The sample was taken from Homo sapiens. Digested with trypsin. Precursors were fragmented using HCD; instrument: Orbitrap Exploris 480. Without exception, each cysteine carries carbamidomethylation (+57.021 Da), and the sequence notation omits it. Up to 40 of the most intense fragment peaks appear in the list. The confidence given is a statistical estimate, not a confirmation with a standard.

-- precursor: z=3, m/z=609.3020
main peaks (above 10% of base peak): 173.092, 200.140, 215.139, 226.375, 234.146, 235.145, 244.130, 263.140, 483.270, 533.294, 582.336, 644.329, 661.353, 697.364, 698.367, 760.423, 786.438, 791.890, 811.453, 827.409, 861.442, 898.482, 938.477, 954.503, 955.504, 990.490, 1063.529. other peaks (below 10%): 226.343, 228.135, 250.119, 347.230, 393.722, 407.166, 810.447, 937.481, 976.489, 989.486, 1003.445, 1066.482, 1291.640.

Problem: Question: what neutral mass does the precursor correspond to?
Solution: Using (m/z − 1.00728) × 3, the mass is 1824.884 Da.

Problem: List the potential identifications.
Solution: TAAPGHDLSDTVQADLSK, probability 99%

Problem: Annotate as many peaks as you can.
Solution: 234.146 y2 | 347.230 y3 | 533.294 y5 | 661.353 y6 | 760.423 y7 | 976.489 y9 | 1063.529 y10 | 1291.640 y12 | 791.890 y15++ | 827.409 y16++ | 173.092 b2 | 244.130 b3 | 1066.482 b11 | 644.329 y6-NH3 | 407.166 internal PGHD